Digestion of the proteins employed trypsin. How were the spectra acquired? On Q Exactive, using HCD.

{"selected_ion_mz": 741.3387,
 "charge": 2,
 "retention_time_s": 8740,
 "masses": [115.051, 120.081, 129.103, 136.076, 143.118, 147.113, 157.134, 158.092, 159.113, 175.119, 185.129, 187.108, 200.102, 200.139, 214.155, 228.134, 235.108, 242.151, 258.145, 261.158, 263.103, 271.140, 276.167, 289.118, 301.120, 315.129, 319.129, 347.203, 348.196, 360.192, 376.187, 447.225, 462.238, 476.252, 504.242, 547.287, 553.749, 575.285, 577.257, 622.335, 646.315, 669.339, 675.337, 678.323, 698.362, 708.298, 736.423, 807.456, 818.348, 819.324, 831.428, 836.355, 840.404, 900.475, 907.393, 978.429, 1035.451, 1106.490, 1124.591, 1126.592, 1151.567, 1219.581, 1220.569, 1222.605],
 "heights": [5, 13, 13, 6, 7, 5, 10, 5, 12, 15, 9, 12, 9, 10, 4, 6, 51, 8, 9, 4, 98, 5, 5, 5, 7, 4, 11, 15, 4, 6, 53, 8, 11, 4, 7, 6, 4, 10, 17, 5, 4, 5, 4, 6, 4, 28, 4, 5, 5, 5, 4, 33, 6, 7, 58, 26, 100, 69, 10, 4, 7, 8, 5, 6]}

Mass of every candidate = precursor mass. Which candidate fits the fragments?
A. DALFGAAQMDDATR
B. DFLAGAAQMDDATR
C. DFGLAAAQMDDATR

Option: B; peptide: DFLAGAAQMDDATR. Count of matched b and y ions: 14 for A, 18 for B and 14 for C.

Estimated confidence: 0.99
What each peak is: 120.081 immonium F | 157.134 int. LA-CO | 158.092 y1-NH3 | 175.119 y1 | 185.129 int. LA | 200.102 int. AQ | 235.108 a2 | 242.151 int. LAG | 261.158 int. FL | 263.103 b2 | 271.140 int. AAQ | 276.167 y2 | 347.203 y3 | 348.196 a3 | 376.187 b3 | 447.225 b4 | 476.252 a5 | 504.242 b5 | 547.287 a6 | 553.749 y11^2+ | 575.285 b6 | 577.257 y5 | 646.315 b7 | 708.298 y6 | 818.348 y7-H2O | 819.324 y7-NH3 | 836.355 y7 | 907.393 y8 | 978.429 y9 | 1035.451 y10 | 1106.490 y11 | 1219.581 y12